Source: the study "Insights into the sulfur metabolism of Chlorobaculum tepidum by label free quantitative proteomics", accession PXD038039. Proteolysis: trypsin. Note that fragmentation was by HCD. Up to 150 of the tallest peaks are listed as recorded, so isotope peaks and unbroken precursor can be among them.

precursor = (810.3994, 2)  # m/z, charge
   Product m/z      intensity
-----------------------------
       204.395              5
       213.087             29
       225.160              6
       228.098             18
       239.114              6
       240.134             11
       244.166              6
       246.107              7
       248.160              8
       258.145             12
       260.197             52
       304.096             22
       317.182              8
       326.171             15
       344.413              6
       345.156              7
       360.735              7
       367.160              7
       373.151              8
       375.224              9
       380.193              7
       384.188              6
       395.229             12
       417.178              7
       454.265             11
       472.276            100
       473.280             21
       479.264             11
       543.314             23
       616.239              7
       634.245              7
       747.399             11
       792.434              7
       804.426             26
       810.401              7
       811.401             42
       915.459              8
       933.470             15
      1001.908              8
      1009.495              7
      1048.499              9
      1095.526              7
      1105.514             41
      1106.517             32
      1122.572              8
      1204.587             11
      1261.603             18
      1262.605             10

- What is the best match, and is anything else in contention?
  GLSTGVGDEGGFAPDLK
Confidence: 99%

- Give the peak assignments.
  213.087 [int PD]; 228.098 [int STG-18]; 240.134 [b3-18]; 246.107 [int STG]; 258.145 [b3]; 260.197 [y2]; 326.171 [int PDL]; 375.224 [y3]; 454.265 [y4-18]; 472.276 [y4]; 473.280 [y4 isotope]; 543.314 [y5]; 747.399 [y7]; 804.426 [y8]; 810.401 [precursor^2+]; 915.459 [y9-18]; 933.470 [y9]; 1048.499 [y10]; 1105.514 [y11]; 1106.517 [y11 isotope]; 1204.587 [y12]; 1261.603 [y13]; 1262.605 [y13 isotope]